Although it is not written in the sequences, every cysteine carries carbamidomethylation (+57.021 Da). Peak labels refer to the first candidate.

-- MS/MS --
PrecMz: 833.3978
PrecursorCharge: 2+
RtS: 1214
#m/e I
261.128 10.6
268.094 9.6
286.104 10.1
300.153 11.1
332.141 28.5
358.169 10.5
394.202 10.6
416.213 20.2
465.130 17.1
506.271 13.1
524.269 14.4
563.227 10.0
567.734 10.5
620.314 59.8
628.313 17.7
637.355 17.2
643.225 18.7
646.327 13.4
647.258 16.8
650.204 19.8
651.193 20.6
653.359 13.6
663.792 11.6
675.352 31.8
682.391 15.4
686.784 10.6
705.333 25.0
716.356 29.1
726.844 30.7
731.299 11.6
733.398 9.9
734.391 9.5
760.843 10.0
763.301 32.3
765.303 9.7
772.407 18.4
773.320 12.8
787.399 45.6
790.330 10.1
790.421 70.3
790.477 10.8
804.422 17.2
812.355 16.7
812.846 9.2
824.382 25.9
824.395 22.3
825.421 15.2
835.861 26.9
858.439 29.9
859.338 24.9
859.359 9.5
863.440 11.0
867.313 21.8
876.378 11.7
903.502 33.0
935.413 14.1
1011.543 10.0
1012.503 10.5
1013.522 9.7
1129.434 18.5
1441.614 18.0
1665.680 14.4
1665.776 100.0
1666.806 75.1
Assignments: 506.271 [y3 +W[Dioxidation]IR]; 620.314 [y5 +GG]; 733.398 [y6 +L]; 790.421 [y7 +G]; 903.502 [y8 +I]; 465.130 [b4]; 650.204 [b6 +AN]; 763.301 [b7 +L]; 876.378 [b8 +I]; 859.359 [b8-NH3]; 824.395 [precursor-H2O 2+]
Interpretation: DSDM[Oxidation]ANLIGLGGW[Dioxidation]IR (probable, 85%); else another sequence or form (outside chance, 15%)
Modified residues: oxidation on M4 and dioxidation on W13
Chemical formula: C70H112N20O25S
Mass error: -1.1 ppm
Intensity explained: 23%
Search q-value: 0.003
Taxon: Akkermansia muciniphila
Neutral mass: 1664.781 Da
Stretches of unproven order: D1-M4, A5-N6, W13-R15

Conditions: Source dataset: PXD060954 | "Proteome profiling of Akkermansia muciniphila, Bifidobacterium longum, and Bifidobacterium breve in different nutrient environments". The material is from Akkermansia muciniphila ATCC BAA-835. Experimental condition: strain: ATCC BAA-835; treatment: monoculture; medium: BHI base medium; material: cell pellet; time: 24 h. Digestion protease: trypsin. Instrument | timsTOF Pro.